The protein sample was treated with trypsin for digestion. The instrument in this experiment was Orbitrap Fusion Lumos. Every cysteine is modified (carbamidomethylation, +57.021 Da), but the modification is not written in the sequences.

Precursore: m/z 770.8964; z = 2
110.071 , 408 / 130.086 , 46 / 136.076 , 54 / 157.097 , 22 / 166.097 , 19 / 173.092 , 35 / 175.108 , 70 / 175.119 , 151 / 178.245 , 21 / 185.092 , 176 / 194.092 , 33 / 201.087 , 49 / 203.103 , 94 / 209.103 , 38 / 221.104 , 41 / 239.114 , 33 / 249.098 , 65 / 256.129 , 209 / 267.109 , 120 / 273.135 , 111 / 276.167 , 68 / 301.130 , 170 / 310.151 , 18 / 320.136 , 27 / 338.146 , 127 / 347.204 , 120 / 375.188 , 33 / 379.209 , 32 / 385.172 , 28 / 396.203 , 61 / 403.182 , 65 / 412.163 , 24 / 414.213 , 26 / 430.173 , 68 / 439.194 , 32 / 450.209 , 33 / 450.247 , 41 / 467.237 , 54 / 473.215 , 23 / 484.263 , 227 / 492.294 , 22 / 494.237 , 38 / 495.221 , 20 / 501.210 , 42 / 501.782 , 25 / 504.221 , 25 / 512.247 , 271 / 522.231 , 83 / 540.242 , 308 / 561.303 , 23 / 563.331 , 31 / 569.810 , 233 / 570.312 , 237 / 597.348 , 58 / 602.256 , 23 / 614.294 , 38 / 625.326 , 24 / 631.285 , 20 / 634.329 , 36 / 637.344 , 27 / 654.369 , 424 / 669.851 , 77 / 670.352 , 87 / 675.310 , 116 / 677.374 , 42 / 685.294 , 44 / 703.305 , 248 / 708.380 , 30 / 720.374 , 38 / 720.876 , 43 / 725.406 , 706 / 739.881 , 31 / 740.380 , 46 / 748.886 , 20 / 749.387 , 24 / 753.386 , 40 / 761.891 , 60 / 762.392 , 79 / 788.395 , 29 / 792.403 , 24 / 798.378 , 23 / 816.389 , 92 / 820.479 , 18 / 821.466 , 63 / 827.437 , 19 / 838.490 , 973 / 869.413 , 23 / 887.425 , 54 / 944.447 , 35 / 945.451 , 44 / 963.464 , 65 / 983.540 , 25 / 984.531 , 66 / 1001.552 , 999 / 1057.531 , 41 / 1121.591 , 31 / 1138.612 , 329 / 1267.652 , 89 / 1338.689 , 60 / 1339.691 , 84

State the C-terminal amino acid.
Arginine, i.e. R.

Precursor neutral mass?
1539.778 Da, which is the difference m/z − 1.00728 multiplied by 2.

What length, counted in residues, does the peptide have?
Number of residues: 14.

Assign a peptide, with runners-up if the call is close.
TTAEHYLAGIHATR
Estimated probability: 0.99
Not ruled out: none found

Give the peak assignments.
  110.071 immonium H
  136.076 immonium Y
  173.092 int. TA
  175.108 a2+
  175.119 y1+
  185.092 b2-H2O+
  201.087 int. AE
  203.103 b2+
  209.103 int. HA
  239.114 int. EH-CO
  249.098 int. EH-H2O
  256.129 b3-H2O+
  267.109 int. EH
  273.135 int. HY-CO
  276.167 y2+
  301.130 int. HY
  310.151 int. HAT
  320.136 int. AEH-H2O
  338.146 int. AEH
  347.204 y3+
  375.188 a4+
  379.209 int. AGIH
  385.172 b4-H2O+
  403.182 b4+
  412.163 int. EHY-H2O
  414.213 int. HYL
  430.173 int. EHY
  439.194 int. TAEH
  467.237 y4-NH3+
  484.263 y4+
  501.210 int. AEHY
  512.247 a5+
  522.231 b5-H2O+
  540.242 b5+
  569.810 y10++
  570.312 y10++ M+1
  597.348 y5+
  625.326 y11-H2O++
  634.329 y11++
  637.344 y6-NH3+
  654.369 y6+
  669.851 y12++
  670.352 y12++ M+1
  675.310 a6+
  685.294 b6-H2O+
  703.305 b6+
  708.380 y7-NH3+
  720.374 y13++
  720.876 y13++ M+1
  725.406 y7+
  761.891 precursor-H2O++
  762.392 precursor-H2O++ M+1
  788.395 a7+
  798.378 b7-H2O+
  816.389 b7+
  820.479 y8-H2O+
  821.466 y8-NH3+
  838.490 y8+
  869.413 b8-H2O+
  887.425 b8+
  944.447 b9+
  983.540 y9-H2O+
  984.531 y9-NH3+
  1001.552 y9+
  1057.531 b10+
  1121.591 y10-NH3+
  1138.612 y10+
  1267.652 y11+
  1338.689 y12+
  1339.691 y12+ M+1

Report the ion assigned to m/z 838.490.
What appears at m/z 838.490 is y8+, namely the last 8 residues (LAGIHATR), charge 1+.